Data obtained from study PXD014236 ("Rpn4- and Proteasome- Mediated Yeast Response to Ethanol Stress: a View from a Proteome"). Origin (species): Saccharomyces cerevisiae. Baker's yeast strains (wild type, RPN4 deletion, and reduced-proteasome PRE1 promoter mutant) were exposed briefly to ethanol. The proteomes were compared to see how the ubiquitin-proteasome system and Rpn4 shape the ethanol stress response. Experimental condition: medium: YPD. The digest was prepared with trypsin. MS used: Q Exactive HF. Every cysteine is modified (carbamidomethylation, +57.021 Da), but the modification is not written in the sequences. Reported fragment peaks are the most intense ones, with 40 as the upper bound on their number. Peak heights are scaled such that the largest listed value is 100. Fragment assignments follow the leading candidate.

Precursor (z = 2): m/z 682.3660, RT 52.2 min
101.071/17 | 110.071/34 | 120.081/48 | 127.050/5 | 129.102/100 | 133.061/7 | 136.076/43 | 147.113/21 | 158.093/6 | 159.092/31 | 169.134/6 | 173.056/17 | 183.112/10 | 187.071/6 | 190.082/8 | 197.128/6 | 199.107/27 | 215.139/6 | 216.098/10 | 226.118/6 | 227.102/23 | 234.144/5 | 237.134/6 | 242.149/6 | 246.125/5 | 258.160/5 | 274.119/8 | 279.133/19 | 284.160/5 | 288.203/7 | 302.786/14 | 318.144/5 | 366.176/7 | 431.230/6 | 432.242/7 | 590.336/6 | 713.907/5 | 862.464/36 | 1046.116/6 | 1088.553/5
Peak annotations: 147.113 [y1] | 432.242 [y4] | 862.464 [y8] | 1088.553 [y10] | 129.102 [y1-H2O] | 258.160 [b2-H2O] | 318.144 [PGY internal] | 431.230 [PGYL internal] | 120.081 [F immonium] | 136.076 [Y immonium]
Suggested sequence: KFPEPGYLEGVK
P(correct): 80%
Observed mass: 1362.717 Da